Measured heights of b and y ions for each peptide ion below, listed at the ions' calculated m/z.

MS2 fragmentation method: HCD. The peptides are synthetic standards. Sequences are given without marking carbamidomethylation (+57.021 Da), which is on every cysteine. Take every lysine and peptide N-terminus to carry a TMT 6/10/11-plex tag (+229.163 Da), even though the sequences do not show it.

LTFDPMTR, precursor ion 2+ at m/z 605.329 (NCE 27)
175.119 (5%) [y1]
343.254 (4%) [b1]
444.302 (2%) [b2]
504.260 (100%) [y4]
591.370 (1%) [b3]
706.397 (71%) [b4]
867.403 (2%) [y7]
934.491 (1%) [b6]

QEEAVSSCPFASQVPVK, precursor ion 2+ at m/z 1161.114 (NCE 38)
358.229 (14%) [b1]
376.276 (41%) [y1]
475.344 (4%) [y2]
487.271 (15%) [b2]
572.397 (100%) [y3]
616.314 (26%) [b3]
671.465 (12%) [y4]
687.351 (35%) [b4]
786.419 (32%) [b5]
799.524 (3%) [y5]
873.452 (13%) [b6]
886.556 (6%) [y6]
957.593 (3%) [y7]
960.484 (10%) [b7]
1120.514 (16%) [b8]
1201.714 (4%) [y9]
1361.745 (2%) [y10]
1364.635 (2%) [b10]
1435.672 (4%) [b11]
1522.704 (1%) [b12]
1650.763 (2%) [b13]

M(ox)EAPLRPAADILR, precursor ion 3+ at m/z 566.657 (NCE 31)
175.119 (40%) [y1]
401.287 (80%) [y3]
472.265 (40%) [b6++]
577.285 (20%) [b3]
596.862 (80%) [y11++]
649.342 (100%) [b10++]
661.383 (20%) [y12++]
705.884 (40%) [b11++]
755.441 (80%) [y7]
762.426 (20%) [b12++]

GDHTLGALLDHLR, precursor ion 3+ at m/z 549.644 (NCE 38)
175.119 (40%) [y1]
213.135 (4%) [y3++]
270.142 (94%) [b3++]
270.648 (20%) [y4++]
288.203 (10%) [y2]
320.666 (93%) [b4++]
327.190 (5%) [y5++]
377.208 (10%) [b5++]
402.219 (75%) [b2]
405.719 (77%) [b6++]
425.262 (100%) [y3]
441.238 (26%) [b7++]
497.780 (4%) [b8++]
539.278 (60%) [b3]
540.289 (40%) [y4]
640.325 (14%) [b4]
653.373 (51%) [y5]
753.409 (3%) [b5]
766.457 (27%) [y6]
810.431 (7%) [b6]
837.494 (19%) [y7]
881.468 (6%) [b7]
894.516 (100%) [y8]
1007.600 (27%) [y9]
1108.647 (4%) [y10]

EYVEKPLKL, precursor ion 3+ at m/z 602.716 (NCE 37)
359.213 (65%) [b1]
489.360 (29%) [y2]
522.276 (35%) [b2]
528.881 (56%) [y5++]
554.326 (86%) [b5++]
593.402 (25%) [y6++]
621.345 (30%) [b3]
642.936 (25%) [y7++]
659.395 (24%) [b7++]
699.497 (100%) [y4]
724.468 (52%) [y8++]
750.387 (39%) [b4]
1056.755 (2%) [y5]
1107.645 (6%) [b5]
1185.797 (4%) [y6]

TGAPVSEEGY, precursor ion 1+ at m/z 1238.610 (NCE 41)
182.081 (8%) [y1]
239.103 (4%) [y2]
331.218 (36%) [b1]
388.239 (100%) [b2]
459.276 (100%) [b3]
556.329 (18%) [b4]
655.398 (15%) [b5]
742.430 (8%) [b6]
871.472 (4%) [b7]

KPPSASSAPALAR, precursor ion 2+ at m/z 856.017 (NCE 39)
175.119 (17%) [y1]
246.156 (2%) [y2]
359.240 (2%) [y3]
513.821 (3%) [b6++]
514.280 (3%) [y11++]
527.330 (9%) [y5]
557.337 (8%) [b7++]
562.807 (13%) [y12++]
587.428 (95%) [b1]
592.856 (16%) [b8++]
598.367 (3%) [y6]
641.382 (3%) [b9++]
676.901 (13%) [b10++]
684.481 (2%) [b2]
685.399 (3%) [y7]
733.443 (3%) [b11++]
768.961 (2%) [b12++]
772.431 (4%) [y8]
843.468 (4%) [y9]
930.500 (5%) [y10]
1027.553 (10%) [y11]
1113.667 (3%) [b7]
1124.606 (100%) [y12]
1184.704 (5%) [b8]

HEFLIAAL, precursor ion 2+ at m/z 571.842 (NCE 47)
132.102 (27%) [y1]
203.139 (16%) [y2]
367.229 (51%) [b1]
378.716 (5%) [b4++]
496.272 (100%) [b2]
643.340 (73%) [b3]
756.424 (26%) [b4]
869.508 (2%) [b5]

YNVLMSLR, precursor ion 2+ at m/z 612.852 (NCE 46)
175.119 (64%) [y1]
288.203 (8%) [y2]
375.235 (7%) [y3]
393.234 (24%) [b1]
506.276 (12%) [y4]
507.276 (100%) [b2]
606.345 (90%) [b3]
619.360 (9%) [y5]
718.428 (10%) [y6]
719.429 (56%) [b4]
832.471 (11%) [y7]
850.469 (12%) [b5]
937.501 (3%) [b6]